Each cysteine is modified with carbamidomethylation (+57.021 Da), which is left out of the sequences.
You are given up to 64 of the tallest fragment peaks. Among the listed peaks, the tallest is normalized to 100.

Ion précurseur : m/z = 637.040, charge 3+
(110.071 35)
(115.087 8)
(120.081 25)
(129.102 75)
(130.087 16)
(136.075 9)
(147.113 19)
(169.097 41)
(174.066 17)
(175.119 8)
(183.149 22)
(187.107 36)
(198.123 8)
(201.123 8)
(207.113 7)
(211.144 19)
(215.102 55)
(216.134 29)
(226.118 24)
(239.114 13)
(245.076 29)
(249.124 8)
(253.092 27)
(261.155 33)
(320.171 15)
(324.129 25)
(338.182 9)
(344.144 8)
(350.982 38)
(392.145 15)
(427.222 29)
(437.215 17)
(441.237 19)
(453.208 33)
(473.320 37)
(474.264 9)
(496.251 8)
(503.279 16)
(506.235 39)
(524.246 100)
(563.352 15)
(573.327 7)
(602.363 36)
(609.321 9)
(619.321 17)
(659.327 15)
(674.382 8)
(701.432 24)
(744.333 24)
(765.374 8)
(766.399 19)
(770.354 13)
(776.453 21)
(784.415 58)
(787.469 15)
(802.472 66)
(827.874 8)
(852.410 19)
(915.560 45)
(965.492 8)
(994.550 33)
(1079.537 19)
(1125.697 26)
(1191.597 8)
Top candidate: AASKPTLDPIITVEGLRK
Certainty: near certain, 99%
Next best: none found
Formula: C85H149N23O26
Matched intensity: 34%
Bonds covered: 9 of 17
Taxon: Homo sapiens
Measured neutral mass: 1908.098 Da
Order not shown by the fragments: A1-K4, P5-D8, G15-R17
Fragment ions: {"129.102": "y(1)-H2O", "802.472": "y(7)", "784.415": "b(8)", "915.560": "y(8)", "473.320": "y(4)", "602.363": "y(5)", "994.550": "b(10)", "1125.697": "y(10)", "701.432": "y(6)", "776.453": "y(14)++", "147.113": "y(1)", "441.237": "b(9)++", "766.399": "b(8)-H2O", "130.087": "y(1)-NH3", "563.352": "y(10)++", "115.087": "a(2)"}

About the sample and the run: The sample was sourced from Homo sapiens. Peptides were generated by digestion with trypsin. MS/MS fragmentation: HCD.